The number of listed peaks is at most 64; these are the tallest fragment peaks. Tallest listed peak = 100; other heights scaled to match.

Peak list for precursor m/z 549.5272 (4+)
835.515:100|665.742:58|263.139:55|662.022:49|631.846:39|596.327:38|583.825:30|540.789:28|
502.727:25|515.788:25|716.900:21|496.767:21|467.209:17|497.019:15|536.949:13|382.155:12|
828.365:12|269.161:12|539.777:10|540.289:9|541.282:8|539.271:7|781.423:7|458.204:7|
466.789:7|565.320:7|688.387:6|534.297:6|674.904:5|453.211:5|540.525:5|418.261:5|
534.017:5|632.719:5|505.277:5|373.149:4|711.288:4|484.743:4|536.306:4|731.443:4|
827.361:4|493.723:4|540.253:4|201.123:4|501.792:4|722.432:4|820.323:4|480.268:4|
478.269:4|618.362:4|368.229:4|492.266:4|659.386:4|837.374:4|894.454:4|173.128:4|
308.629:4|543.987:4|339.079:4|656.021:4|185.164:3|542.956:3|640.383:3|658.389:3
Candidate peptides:
1. C[Carbamidomethyl]RDTTEGLAGALAKDVRSQF (confidence 90%)
Molecular formula: C91H151N29O32S; Calculated mass: 2194.0801 Da; Precursor mass error: -0.2 ppm; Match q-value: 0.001; Species: Chlamydomonas reinhardtii; Observed mass: 2194.080 Da; Order taken from the database: C1-T5, G10-F20
Assigned peaks: 308.629 -> b5-H2O++; 373.149 -> b6-H2O++; 382.155 -> b6++; 458.204 -> b8-H2O++; 467.209 -> b8++; 478.269 -> y14+++; 493.723 -> b9-H2O++; 502.727 -> b9++; 596.327 -> y11++; 631.846 -> y12++; 688.387 -> y13++; 716.900 -> y14++; 781.423 -> y15++; 820.323 -> b7

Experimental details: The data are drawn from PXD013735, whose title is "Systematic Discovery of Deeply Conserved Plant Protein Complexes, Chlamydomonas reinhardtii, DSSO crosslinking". Derived from Chlamydomonas reinhardtii. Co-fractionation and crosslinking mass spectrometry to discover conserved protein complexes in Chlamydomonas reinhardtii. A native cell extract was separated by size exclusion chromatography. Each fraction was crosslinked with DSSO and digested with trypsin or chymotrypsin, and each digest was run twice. Conditions of this sample: run type: fraction series; strain: UTEX 90; material: whole-cell native extract; treatment: DSSO crosslinking (0.5 mM, 1 hour); extract: size exclusion chromatography fraction of native extract; fraction: SEC fraction 14. Cleavage enzyme: chymotrypsin. How were the spectra acquired? On Orbitrap Fusion Lumos, using CID.